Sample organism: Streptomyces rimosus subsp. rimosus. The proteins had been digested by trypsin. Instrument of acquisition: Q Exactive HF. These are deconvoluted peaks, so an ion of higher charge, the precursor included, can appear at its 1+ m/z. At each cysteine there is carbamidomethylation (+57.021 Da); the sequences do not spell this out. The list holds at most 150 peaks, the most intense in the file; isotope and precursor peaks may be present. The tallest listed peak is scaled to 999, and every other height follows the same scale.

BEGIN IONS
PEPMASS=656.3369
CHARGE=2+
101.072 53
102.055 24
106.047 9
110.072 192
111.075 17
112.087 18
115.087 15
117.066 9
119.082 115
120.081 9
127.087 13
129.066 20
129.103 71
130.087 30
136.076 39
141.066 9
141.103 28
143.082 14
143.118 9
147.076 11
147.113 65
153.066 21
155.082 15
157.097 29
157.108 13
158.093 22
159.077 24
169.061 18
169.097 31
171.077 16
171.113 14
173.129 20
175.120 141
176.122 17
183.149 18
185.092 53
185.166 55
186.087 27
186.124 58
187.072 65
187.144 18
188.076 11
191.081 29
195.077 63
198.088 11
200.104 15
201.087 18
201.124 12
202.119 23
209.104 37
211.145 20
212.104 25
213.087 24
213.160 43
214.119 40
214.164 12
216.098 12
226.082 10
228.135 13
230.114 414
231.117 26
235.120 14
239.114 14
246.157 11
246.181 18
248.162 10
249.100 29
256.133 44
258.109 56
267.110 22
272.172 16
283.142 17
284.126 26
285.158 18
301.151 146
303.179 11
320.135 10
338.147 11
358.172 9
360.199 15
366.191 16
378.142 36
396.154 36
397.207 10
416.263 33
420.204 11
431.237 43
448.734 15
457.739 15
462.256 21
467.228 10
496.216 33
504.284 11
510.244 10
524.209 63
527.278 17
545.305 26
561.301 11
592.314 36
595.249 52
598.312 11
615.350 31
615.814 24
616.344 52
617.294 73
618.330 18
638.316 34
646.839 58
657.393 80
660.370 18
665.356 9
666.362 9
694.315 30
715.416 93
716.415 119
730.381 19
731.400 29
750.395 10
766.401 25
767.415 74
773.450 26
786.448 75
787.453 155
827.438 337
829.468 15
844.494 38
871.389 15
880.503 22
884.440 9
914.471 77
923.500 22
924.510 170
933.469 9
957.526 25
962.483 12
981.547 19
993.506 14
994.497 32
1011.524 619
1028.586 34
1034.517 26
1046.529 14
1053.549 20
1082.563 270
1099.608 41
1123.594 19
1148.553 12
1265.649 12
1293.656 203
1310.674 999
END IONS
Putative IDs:
* TQAPSPLGEAGQR | firm
Modified residues: none; Monoisotopic mass: 1310.6579 Da; Intensity explained: 34%; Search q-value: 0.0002; Species: Streptomyces rimosus; Measured neutral mass: 1310.659 Da; Order not fixed by the main ion series: T1-Q2, L7-E9
Interpreted peaks:
175.12 → y1
303.18 → y2
360.20 → y3
431.24 → y4
730.38 → y7
827.44 → y8
914.47 → y9
457.74 → y9^2
1011.52 → y10
1082.56 → y11
230.11 → b2
301.15 → b3
157.11 → y1-18
158.09 → y1-17
448.73 → y9-18^2
993.51 → y10-18
994.50 → y10-17
212.10 → b2-18
213.09 → b2-17
283.14 → b3-18
284.13 → b3-17
467.23 → b5-18
202.12 → a2
258.11 → int(GEA)
397.21 → int(PLGE)
101.07 → immonium Q
102.06 → immonium E
112.09 → immonium R-17
176.12 → y1+i
231.12 → b2+i